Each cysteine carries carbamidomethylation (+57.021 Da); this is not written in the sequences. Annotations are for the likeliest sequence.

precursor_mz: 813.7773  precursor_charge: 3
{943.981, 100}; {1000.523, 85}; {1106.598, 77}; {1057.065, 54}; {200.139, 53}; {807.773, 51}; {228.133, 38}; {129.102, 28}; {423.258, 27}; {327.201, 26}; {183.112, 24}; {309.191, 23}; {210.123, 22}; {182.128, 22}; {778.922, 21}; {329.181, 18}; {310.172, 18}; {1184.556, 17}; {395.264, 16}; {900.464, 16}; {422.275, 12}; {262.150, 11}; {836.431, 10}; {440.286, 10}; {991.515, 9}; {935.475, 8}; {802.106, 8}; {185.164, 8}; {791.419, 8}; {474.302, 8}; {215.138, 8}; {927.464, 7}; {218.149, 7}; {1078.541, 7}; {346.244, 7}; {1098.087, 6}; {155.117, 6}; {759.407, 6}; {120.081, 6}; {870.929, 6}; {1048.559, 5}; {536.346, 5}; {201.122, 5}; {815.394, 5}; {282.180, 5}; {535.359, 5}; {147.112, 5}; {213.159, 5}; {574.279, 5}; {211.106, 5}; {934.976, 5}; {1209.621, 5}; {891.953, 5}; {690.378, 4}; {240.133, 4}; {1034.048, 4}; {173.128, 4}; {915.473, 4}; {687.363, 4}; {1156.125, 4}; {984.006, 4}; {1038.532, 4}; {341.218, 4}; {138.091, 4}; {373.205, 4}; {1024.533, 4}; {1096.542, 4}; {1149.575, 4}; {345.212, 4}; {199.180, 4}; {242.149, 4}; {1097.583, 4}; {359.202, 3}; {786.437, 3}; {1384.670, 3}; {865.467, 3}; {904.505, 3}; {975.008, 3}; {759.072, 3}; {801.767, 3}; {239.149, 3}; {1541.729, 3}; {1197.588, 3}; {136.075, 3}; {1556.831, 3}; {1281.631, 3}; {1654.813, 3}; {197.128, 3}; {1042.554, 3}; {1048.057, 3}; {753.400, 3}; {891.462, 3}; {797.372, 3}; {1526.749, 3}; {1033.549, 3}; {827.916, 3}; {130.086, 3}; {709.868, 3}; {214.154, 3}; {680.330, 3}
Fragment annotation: 147.11 = y1, 218.15 = y2, 346.24 = y3, 474.30 = y4, 690.38 = y6, 791.42 = y7, 904.51 = y8, 1556.83 = y13, 778.92 = y13^2, 836.43 = y14^2, 900.46 = y15^2, 943.98 = y16^2, 1000.52 = y17^2, 1057.07 = y18^2, 1106.60 = y19^2, 1156.13 = y20^2, 228.13 = b2, 327.20 = b3, 440.29 = b4, 129.10 = y1-18, 130.09 = y1-17, 201.12 = y2-17, 827.92 = y14-17^2, 891.46 = y15-18^2, 891.95 = y15-17^2, 934.98 = y16-18^2, 935.48 = y16-17^2, 991.52 = y17-18^2, 1048.06 = y18-18^2, 1048.56 = y18-17^2, 1097.58 = y19-18^2, 1098.09 = y19-17^2, 210.12 = b2-18, 211.11 = b2-17, 309.19 = b3-18, 310.17 = b3-17, 422.28 = b4-18, 423.26 = b4-17, 535.36 = b5-18, 536.35 = b5-17, 865.47 = b8-18, 709.87 = b12-18^2, 759.41 = b13-18^2, 975.01 = b17-17^2, 1038.53 = b18-18^2, 200.14 = a2, 807.77 = p-18^3, 185.16 = internal VI-28, 197.13 = internal LT-18, 213.16 = internal VI, 215.14 = internal LT, 329.18 = internal LSQ, 120.08 = Imm-F, 136.08 = Imm-Y
Call: QVVILSQDSFYRVLTSEQKAK (99%)
Molecular formula: C109H179N29O34 | Calculated mass: 2438.3169 Da | Precursor mass error: -2.8 ppm | Share of listed intensity explained: 77% | Bond coverage: 15 of 20 | Source protein: Uridine-cytidine kinase 2 (UCK2, Q9BZX2) | Position in protein: 55-75 | Taxon: Homo sapiens | Measured neutral mass: 2438.310 Da

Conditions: Sample from Homo sapiens. Protein digestion was performed with trypsin. The experiment used HCD for fragmentation.